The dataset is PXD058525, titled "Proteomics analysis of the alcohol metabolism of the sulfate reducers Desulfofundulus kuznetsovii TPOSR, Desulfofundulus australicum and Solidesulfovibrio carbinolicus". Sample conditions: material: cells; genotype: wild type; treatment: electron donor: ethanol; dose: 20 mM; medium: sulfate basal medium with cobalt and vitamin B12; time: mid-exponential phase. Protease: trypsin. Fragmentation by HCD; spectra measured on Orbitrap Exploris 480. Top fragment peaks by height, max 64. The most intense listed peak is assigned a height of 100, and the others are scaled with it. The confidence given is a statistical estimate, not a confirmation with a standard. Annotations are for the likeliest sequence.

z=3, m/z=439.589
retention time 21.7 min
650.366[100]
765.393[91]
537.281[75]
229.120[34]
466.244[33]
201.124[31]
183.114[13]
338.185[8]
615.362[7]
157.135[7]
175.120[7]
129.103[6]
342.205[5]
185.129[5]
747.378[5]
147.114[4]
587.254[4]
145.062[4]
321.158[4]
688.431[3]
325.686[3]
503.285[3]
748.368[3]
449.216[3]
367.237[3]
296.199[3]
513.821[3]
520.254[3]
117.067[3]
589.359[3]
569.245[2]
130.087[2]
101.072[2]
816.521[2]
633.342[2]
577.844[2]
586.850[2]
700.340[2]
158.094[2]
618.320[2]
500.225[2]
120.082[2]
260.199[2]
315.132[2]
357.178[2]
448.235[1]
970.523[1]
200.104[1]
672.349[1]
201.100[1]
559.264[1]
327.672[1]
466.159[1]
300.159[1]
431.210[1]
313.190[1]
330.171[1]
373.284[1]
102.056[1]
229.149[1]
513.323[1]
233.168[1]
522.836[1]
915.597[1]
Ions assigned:
147.114 y1 +K
260.199 y2 +I
373.284 y3 +L
589.359 y5 +TD
688.431 y6 +V
816.521 y7 +K
915.597 y8 +V
586.850 y10²⁺ +EQ
615.362 y11²⁺ +G
145.062 b2 +SG
129.103 y1-H2O
130.087 y1-NH3
513.323 y9-H2O²⁺
513.821 y9-NH3²⁺
577.844 y10-H2O²⁺
117.067 a2
101.072 Q immonium
102.056 E immonium
Leading candidate: SGEQVKVTDLIK (good, 90%)
Formula: C57H101N15O20 | Monoisotopic mass: 1315.7347 Da | Cleavages seen: 9 of 11 | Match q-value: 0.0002 | Protein match: D-alanyl-D-alanine carboxypeptidase (C3Y92_19165, A0A4P6HQ45) | Location: 189-200 | Order taken from the database: E3-Q4, T8-D9
Looks chimeric with: LDLAQYR, charge 2, m/z 439.74; its peaks: y1 175.120, b2 229.120, y2 338.185, b3 342.205, y3 466.244, y4 537.281, y5 650.366, y6 765.393